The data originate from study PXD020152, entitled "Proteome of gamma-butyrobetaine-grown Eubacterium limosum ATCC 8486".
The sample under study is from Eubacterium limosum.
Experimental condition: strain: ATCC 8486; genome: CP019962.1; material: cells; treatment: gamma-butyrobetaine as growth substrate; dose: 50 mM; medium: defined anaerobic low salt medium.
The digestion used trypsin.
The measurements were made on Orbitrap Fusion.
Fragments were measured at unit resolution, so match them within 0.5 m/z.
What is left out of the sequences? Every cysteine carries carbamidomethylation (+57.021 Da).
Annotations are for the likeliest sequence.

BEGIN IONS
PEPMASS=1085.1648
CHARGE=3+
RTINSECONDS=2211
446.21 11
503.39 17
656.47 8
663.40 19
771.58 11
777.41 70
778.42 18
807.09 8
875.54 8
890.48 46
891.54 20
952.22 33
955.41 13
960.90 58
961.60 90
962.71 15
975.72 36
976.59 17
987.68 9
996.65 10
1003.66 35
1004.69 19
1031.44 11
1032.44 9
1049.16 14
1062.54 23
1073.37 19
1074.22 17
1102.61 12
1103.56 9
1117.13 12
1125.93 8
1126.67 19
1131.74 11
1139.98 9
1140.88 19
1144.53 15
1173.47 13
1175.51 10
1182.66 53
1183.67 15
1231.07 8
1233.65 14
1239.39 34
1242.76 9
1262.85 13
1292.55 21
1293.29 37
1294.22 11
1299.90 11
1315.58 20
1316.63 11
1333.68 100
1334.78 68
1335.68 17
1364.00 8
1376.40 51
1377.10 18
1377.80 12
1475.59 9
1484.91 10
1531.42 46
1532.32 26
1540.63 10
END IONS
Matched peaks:
* 503.39 = y5
* 663.40 = y6
* 777.41 = y7
* 890.48 = y8
* 1003.66 = y9
* 1102.61 = y10
* 1139.98 = y21++
* 1299.90 = y24++
* 656.47 = b7
* 771.58 = b8
* 975.72 = b10
* 1062.54 = b11
* 996.65 = b20++
* 1125.93 = b22++
* 1182.66 = b23++
* 1239.39 = b24++
* 1376.40 = b26++
* 987.68 = b20-H2O++
* 1117.13 = b22-H2O++
* 1531.42 = b30-H2O++
* 446.21 = y4 or y8++
* 952.22 = b19-H2O++ or y17-H2O++
* 960.90 = y17++ or b19++
* 1333.68 = y12 or b14
* 778.42 = y7 M+1
* 891.54 = y8 M+1
* 976.59 = b10 M+1
* 1004.69 = y9 M+1
* 1103.56 = y10 M+1
Sequences that fit: {"LTGAEAIDGFSN[+0.9840]GVPDDEMACVIINCGGTLR": 0.40}